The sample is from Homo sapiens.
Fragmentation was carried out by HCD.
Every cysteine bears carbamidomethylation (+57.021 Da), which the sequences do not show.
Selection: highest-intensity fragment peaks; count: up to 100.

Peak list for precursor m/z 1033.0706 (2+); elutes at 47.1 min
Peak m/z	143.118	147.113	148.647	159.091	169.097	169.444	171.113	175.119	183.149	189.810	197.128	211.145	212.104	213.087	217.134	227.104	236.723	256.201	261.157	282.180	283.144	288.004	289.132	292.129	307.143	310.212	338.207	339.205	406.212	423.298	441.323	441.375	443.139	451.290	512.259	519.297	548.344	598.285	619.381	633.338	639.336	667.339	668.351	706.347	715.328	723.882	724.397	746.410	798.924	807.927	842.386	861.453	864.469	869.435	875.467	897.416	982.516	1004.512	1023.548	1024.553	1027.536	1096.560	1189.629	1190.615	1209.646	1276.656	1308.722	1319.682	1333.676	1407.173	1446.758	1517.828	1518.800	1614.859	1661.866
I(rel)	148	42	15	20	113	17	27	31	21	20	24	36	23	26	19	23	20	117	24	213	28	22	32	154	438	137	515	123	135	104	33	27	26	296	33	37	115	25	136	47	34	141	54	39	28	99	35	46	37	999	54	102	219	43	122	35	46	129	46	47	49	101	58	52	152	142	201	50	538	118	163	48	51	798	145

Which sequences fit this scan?
(pyro)-QLILPALGSGKEELNLVCK
Match probability: 0.99

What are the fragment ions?
143.118 LG-CO internal, 147.113 y1, 169.097 PA internal, 171.113 LG internal, 183.149 LP-CO internal, 197.128 a2, 211.145 LP internal, 282.180 LPA internal, 289.132 y2-H2O, 307.143 y2, 310.212 a3, 338.207 b3, 339.205 PALG internal, 406.212 y3, 423.298 a4, 451.290 b4, 519.297 y4, 548.344 b5, 619.381 b6, 633.338 y5, 667.339 y12++, 723.882 y13++, 798.924 y15-H2O++, 807.927 y15++, 864.469 y16++, 875.467 y7, 1004.512 y8, 1024.553 precursor-NH3++, 1189.629 y10, 1276.656 y11, 1333.676 y12, 1446.758 y13, 1614.859 y15